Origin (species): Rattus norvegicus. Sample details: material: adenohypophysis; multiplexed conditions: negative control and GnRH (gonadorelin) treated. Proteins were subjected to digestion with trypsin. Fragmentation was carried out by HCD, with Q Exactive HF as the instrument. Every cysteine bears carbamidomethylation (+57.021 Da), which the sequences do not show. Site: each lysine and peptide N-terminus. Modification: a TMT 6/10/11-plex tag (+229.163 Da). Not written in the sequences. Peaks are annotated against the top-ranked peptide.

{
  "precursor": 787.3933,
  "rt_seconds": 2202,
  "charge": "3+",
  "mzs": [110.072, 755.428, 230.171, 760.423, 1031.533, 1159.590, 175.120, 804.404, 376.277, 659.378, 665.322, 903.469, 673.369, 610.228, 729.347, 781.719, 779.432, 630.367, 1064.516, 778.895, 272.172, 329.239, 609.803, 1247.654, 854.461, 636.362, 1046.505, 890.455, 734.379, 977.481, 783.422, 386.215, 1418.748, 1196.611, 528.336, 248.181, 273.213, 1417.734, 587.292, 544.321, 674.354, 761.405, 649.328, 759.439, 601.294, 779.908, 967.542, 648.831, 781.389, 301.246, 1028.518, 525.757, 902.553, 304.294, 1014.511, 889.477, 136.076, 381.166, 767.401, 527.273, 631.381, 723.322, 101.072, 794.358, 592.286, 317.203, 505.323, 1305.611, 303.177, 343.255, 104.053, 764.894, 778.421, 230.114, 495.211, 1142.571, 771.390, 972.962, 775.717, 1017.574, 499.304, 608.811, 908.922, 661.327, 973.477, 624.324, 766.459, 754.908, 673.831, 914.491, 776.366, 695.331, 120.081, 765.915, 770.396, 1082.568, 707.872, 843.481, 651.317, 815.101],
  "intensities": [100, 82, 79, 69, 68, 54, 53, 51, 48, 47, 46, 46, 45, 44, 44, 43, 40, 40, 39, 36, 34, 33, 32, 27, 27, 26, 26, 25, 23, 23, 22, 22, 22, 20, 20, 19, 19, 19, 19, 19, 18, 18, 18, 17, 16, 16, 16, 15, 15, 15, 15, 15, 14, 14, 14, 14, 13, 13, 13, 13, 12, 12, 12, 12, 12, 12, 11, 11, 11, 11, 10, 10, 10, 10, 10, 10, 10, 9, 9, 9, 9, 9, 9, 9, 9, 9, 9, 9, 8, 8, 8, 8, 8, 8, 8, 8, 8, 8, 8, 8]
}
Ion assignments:
- y1 +R, 175.120
- y2 +Q, 303.177
- y4 +QL, 544.321
- y5 +E, 673.369
- y6 +M, 804.404
- y7 +V, 903.469
- y8 +Q, 1031.533
- y9 +Q, 1159.590
- y10++ +H, 648.831
- b1 +S, 317.203
- b4 +LAE, 630.367
- b5 +M, 761.405
- b6 +E, 890.455
- b7 +S, 977.481
- b8 +S, 1064.516
- b9++ +H, 601.294
- b10++ +Q, 665.322
- b11++ +Q, 729.347
- b12++ +V, 778.895
- b14++ +ME, 908.922
- b15++ +Q, 972.962
- y8-NH3, 1014.511
- y9-NH3, 1142.571
- b8-H2O, 1046.505
- b9-H2O++, 592.286
- precursor-H2O+++, 781.389
- precursor-NH3+++, 781.719
- immonium Q, 101.072
- immonium M, 104.053
- immonium H, 110.072
- intact tag, 230.171
- y10++ isotope, 649.328
Best match: SLAEMESSHQQVMEQLQR, very high
Matched intensity: 46%; Bonds covered: 15 of 17; Order not fixed by the main ion series: L2-E4